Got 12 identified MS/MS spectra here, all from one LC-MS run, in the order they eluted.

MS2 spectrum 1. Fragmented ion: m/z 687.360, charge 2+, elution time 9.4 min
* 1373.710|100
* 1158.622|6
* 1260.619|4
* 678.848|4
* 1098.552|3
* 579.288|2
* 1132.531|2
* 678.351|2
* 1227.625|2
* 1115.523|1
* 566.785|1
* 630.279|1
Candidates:
1. IKTEHDFNLEK (very likely)
Modified residues: none
Formula: C61H96N16O20
Matched intensity: 90%
Cleavages seen: 3 of 10
Order taken from the database: T3-L9, E10-K11
Ion assignments:
ion	m/z
y9	1132.531
y10	1260.619
b9	1098.552
prec-H2O++	678.351
prec-NH3++	678.848
prec	1373.710

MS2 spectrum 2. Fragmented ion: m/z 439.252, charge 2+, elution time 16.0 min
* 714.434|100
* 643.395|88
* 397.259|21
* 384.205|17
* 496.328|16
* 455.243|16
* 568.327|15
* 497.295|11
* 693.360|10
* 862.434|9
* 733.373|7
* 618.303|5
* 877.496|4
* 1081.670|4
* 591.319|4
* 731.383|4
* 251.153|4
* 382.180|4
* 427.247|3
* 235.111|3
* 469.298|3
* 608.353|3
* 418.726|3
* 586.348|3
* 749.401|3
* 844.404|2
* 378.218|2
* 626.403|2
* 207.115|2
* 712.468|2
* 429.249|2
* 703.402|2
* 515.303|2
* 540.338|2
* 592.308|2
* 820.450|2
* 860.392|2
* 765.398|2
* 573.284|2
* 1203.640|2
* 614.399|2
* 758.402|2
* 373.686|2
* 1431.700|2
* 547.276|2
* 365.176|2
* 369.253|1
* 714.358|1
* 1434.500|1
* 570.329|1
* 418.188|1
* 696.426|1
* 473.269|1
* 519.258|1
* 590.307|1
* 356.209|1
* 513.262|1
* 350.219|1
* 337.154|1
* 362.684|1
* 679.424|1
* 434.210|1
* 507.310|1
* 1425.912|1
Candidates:
1. YAFVHLK (near certain)
Modified residues: none
Formula: C44H64N10O9
Matched intensity: 68%
Cleavages seen: 6 of 6
Protein match: 13 kDa ribonucleoprotein-associated protein (AM587_10015223, W2H673)
Protein's organism: Phytophthora nicotianae
Order taken from the database: none
Ion assignments:
ion	m/z
y3	397.259
y4	496.328
y5	643.395
y6	714.434
b2	235.111
b3	382.180
b5	618.303
b6	731.383
a2	207.115
a6	703.402
prec	877.496
HL internal	251.153
VHL internal	350.219
FVH internal	384.205
AFVH internal	455.243

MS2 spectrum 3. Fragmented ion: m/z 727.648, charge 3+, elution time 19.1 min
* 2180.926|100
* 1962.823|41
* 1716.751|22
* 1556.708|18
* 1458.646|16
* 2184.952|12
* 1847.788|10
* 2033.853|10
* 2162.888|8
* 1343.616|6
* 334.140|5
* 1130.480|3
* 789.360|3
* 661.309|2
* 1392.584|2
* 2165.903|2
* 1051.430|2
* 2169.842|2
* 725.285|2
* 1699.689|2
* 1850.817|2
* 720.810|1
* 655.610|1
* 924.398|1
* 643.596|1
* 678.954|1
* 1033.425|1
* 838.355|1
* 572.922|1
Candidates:
1. FADMC[Carbamidomethyl]VNGRPEDQPEEMR (near certain)
Modified residues: carbamidomethylation on C5
Formula: C88H137N27O32S3
Matched intensity: 82%
Cleavages seen: 10 of 17
Order taken from the database: V6-N7, G8-R9, E11-D12, P14-R18
Ion assignments:
ion	m/z
y5	661.309
y6	789.360
y8	1033.425
y9	1130.480
y11	1343.616
y13	1556.708
y14	1716.751
y15	1847.788
y15++	924.398
y16	1962.823
y17	2033.853
b3	334.140
b9	1051.430
b12	1392.584
y12-NH3++	720.810
prec	2180.926

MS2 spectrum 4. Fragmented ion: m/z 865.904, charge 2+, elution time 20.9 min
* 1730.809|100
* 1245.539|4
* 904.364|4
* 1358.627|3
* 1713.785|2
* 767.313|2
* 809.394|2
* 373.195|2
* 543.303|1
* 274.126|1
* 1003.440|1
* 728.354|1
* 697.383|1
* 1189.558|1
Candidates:
1. IC[Carbamidomethyl]VLGNAVHC[Carbamidomethyl]EMAEK (very likely)
Modified residues: carbamidomethylation on C2 and carbamidomethylation on C10
Formula: C71H119N21O23S3
Matched intensity: 94%
Cleavages seen: 7 of 14
Order taken from the database: I1-C2, N6-A7, C10-K15
Ion assignments:
ion	m/z
y6	767.313
y7	904.364
y8	1003.440
y11	1245.539
y12	1358.627
b2	274.126
b3	373.195
b5	543.303
prec	1730.809

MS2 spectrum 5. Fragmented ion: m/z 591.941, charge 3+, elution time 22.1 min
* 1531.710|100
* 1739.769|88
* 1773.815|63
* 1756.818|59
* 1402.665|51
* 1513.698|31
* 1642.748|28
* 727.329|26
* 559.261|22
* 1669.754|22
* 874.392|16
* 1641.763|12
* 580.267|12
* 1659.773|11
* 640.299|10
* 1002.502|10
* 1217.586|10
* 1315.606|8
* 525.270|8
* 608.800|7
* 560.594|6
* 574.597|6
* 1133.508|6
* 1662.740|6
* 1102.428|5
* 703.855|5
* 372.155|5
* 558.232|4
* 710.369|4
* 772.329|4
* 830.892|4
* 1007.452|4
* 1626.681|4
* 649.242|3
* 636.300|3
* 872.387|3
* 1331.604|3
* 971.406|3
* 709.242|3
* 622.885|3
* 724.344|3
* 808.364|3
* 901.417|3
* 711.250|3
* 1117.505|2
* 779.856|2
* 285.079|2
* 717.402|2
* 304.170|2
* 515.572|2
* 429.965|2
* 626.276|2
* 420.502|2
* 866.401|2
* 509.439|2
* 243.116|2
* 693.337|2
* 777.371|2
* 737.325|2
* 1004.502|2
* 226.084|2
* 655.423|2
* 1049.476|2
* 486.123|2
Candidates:
1. NQEWVDKFSDGSAYK (near certain)
Modified residues: none
Formula: C79H112N20O27
Matched intensity: 56%
Cleavages seen: 10 of 14
Order taken from the database: G11-K15
Ion assignments:
ion	m/z
y5	525.270
y6	640.299
y7	727.329
y8	874.392
y9	1002.502
y10	1117.505
y10++	559.261
y11++	608.800
y12	1402.665
y13	1531.710
y14	1659.773
b3	372.155
b4	558.232
b6	772.329
y13-H2O	1513.698
y14-H2O	1641.763
y14-NH3	1642.748
b2-NH3	226.084
prec	1773.815

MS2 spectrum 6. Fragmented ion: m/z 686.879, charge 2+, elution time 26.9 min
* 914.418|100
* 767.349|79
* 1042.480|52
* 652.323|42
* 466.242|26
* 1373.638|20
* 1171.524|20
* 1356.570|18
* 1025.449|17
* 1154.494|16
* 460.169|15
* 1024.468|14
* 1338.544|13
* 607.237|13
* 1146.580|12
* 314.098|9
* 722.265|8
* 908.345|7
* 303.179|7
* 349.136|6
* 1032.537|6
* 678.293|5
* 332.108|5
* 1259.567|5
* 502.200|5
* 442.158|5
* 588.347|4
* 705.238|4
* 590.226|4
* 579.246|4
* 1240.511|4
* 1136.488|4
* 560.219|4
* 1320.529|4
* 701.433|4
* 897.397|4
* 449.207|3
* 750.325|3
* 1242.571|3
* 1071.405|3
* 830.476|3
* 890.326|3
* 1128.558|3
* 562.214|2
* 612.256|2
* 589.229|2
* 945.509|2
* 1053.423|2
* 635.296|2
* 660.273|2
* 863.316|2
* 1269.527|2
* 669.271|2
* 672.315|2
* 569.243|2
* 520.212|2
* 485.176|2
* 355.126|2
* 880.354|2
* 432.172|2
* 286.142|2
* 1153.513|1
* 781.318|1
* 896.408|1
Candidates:
1. LINSDEIQSVVR (very likely)
Modified residues: none
Formula: C58H101N17O21
Matched intensity: 5%
Cleavages seen: 6 of 11
Protein match: 60S ribosomal protein L4-1 (AM587_10014939, W2ML05)
Protein's organism: Phytophthora nicotianae
Order taken from the database: Q8-R12
Ion assignments:
ion	m/z
y5	588.347
y6	701.433
y7	830.476
y8	945.509
y9	1032.537
y10	1146.580
y10-H2O	1128.558
Likely interfering peptide: DSEQFDWYQR, charge 2, m/z 687.29; its peaks: y2 303.179, b3 332.108, b4 460.169, y3 466.242, b5 607.237, y4 652.323, b6 722.265, y5 767.349, b7 908.345, y6 914.418, y7 1042.480, b8 1071.405, y8 1171.524

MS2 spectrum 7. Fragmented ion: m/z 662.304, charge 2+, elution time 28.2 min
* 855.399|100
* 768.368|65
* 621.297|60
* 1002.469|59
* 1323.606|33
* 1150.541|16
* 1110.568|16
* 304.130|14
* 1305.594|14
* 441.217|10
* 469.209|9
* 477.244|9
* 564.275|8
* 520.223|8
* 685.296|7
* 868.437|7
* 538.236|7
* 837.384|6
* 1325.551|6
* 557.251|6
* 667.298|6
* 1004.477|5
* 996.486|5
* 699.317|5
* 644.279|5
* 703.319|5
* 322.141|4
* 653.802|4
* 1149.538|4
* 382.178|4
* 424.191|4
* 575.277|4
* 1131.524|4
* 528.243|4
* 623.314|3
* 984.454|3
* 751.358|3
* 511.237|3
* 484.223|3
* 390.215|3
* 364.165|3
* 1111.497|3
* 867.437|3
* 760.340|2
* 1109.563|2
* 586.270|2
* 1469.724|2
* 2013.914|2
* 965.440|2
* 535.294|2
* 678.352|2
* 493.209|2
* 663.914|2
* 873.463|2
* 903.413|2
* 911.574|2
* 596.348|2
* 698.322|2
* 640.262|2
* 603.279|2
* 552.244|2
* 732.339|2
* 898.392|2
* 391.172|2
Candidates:
1. SSFFSFGSSSQR (near certain)
Modified residues: none
Formula: C58H82N16O20
Matched intensity: 72%
Cleavages seen: 8 of 11
Protein match: Alpha-soluble NSF attachment protein (AM587_10001941, W2NE90)
Protein's organism: Phytophthora nicotianae
Order taken from the database: S10-R12
Ion assignments:
ion	m/z
y3	390.215
y4	477.244
y5	564.275
y6	621.297
y7	768.368
y8	855.399
y9	1002.469
y10	1149.538
y10++	575.277
b3	322.141
b4	469.209
b6	703.319
b7	760.340
y8-H2O	837.384
y9-H2O	984.454
y10-H2O	1131.524
b3-H2O	304.130
b5-H2O	538.236
b6-H2O	685.296
a4	441.217
a7	732.339
prec	1323.606
SFF-H2O internal	364.165
SFF internal	382.178

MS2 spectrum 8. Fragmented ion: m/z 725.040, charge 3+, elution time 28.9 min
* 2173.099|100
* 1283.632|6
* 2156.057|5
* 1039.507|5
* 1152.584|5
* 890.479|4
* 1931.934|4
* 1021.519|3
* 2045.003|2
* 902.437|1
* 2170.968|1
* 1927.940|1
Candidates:
1. KLSEEDISHIMPTQGFNVK (very likely)
Modified residues: none
Formula: C95H153N25O31S
Matched intensity: 96%
Cleavages seen: 7 of 18
Protein match: ADP-ribosylation factor-like protein 3 (AM587_10001320, W2M668)
Protein's organism: Phytophthora nicotianae
Order taken from the database: S3-S8, P12-N17, V18-K19
Ion assignments:
ion	m/z
y8	890.479
y9	1021.519
y17	1931.934
y18	2045.003
b8	902.437
b9	1039.507
b10	1152.584
b11	1283.632
b17	1927.940
prec	2173.099

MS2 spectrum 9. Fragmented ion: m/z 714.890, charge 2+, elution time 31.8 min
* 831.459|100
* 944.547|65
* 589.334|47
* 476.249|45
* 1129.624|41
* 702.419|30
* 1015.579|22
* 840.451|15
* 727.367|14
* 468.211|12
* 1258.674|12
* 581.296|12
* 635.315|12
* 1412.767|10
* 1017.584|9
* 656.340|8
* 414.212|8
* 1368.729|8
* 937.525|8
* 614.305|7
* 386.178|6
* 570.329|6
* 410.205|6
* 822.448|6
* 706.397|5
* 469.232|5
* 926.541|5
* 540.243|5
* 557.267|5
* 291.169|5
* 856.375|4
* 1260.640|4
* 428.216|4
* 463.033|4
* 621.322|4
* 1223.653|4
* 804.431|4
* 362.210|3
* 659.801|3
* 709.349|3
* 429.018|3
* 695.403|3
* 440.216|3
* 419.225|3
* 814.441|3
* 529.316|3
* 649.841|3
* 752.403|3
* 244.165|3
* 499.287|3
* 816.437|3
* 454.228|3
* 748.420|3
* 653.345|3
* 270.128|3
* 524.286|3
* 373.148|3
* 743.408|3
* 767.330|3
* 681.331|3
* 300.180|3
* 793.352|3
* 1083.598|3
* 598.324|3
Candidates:
1. AVENALEILGGASGK (near certain)
Modified residues: none
Formula: C61H105N17O22
Matched intensity: 71%
Cleavages seen: 11 of 14
Order taken from the database: A1-V2, S13-K15
Ion assignments:
ion	m/z
y3	291.169
y4	362.210
y5	419.225
y6	476.249
y7	589.334
y8	702.419
y9	831.459
y10	944.547
y11	1015.579
y12	1129.624
y13	1258.674
b6	598.324
b7	727.367
b8	840.451
y9-NH3	814.441
y10-H2O	926.541
y11-H2O++	499.287
y13-NH3++	621.322
b5-NH3	468.211
b6-NH3	581.296
b7-H2O	709.349
b8-H2O	822.448
a6	570.329
ENAL internal	428.216

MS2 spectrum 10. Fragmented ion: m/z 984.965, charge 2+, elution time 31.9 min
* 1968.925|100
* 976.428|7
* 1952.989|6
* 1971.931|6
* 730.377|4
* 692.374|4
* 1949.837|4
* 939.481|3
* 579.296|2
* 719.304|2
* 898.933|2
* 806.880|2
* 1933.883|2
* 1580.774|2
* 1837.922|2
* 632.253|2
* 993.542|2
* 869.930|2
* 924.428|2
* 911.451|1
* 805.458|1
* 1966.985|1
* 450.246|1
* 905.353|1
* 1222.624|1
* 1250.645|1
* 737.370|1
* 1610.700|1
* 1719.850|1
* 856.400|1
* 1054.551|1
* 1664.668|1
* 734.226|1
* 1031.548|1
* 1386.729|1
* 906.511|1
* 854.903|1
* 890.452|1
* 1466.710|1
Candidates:
1. ATSQDESGEASTLLEQFR (very likely)
Modified residues: none
Formula: C81H129N23O34
Matched intensity: 66%
Cleavages seen: 11 of 17
Order taken from the database: A1-T2, S3-D5, G8-E9, Q16-R18
Ion assignments:
ion	m/z
y3	450.246
y4	579.296
y5	692.374
y6	805.458
y7	906.511
y8	993.542
y11	1250.645
y13	1466.710
y16++	898.933
b6	632.253
b9	905.353
prec	1968.925

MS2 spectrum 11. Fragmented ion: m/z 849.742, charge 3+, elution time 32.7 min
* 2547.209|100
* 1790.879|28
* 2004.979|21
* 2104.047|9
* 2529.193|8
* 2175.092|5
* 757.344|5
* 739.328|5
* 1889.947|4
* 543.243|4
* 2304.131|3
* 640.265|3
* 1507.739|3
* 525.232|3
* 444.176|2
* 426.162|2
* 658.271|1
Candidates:
1. ENEAVDVPADPDHGDSPWGIVSIK (very likely)
Modified residues: none
Formula: C111H167N29O40
Matched intensity: 95%
Cleavages seen: 6 of 23
Order taken from the database: E1-N2, P8-K24
Ion assignments:
ion	m/z
y17	1790.879
y18	1889.947
y19	2004.979
y20	2104.047
y21	2175.092
y22	2304.131
b4	444.176
b5	543.243
b6	658.271
b7	757.344
b4-H2O	426.162
b5-H2O	525.232
b6-H2O	640.265
b7-H2O	739.328
prec	2547.209

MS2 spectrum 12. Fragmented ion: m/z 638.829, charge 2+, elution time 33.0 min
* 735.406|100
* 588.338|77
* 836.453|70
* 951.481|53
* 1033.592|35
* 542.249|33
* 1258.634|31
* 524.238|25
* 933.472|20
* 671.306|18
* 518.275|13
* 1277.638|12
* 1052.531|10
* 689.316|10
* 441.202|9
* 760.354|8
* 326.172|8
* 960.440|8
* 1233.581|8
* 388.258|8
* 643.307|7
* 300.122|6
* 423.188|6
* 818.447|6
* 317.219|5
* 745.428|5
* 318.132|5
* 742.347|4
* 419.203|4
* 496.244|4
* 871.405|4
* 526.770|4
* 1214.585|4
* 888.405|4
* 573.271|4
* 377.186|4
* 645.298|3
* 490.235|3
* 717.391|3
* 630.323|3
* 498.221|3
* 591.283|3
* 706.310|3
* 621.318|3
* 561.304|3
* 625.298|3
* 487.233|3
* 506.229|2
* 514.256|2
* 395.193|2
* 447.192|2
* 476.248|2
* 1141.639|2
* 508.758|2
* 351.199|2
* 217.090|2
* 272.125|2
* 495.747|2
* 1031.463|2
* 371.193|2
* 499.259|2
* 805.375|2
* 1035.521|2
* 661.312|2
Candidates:
1. [Gln->pyro-Glu]-QITDTFAEAAVK (near certain)
Modified residues: cyclisation to pyroglutamate on the N-terminus
Formula: C57H89N13O20
Matched intensity: 73%
Cleavages seen: 9 of 11
Order taken from the database: Q1-I2, V11-K12
Ion assignments:
ion	m/z
y3	317.219
y4	388.258
y6	588.338
y7	735.406
y8	836.453
y9	951.481
y9++	476.248
y10	1052.531
y10++	526.770
b3	326.172
b4	441.202
b5	542.249
b6	689.316
b7	760.354
b9	960.440
b10	1031.463
y7-H2O	717.391
y8-H2O	818.447
y9-H2O	933.472
b4-H2O	423.188
b5-H2O	524.238
b6-H2O	671.306
b7-H2O	742.347
a5	514.256
prec-NH3++	630.323
AEA internal	272.125
TDT-H2O internal	300.122
TDT internal	318.132
EAAV internal	371.193

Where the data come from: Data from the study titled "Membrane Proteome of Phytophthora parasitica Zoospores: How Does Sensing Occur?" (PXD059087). Sample organism: Phytophthora nicotianae. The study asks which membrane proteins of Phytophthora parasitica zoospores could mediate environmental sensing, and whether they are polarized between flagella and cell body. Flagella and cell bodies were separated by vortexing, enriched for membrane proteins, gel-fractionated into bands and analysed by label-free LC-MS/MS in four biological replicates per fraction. Sample conditions: material: zoospore flagella membrane fraction; time: zoospore stage; medium: V8 liquid medium, then 2% water agar for 7 days, zoospores released in water; extract: membrane-enriched (Mem-PER), SDS-PAGE gel band in-gel tryptic digest. enzyme=trypsin. Mass spectrometer: timsTOF Pro.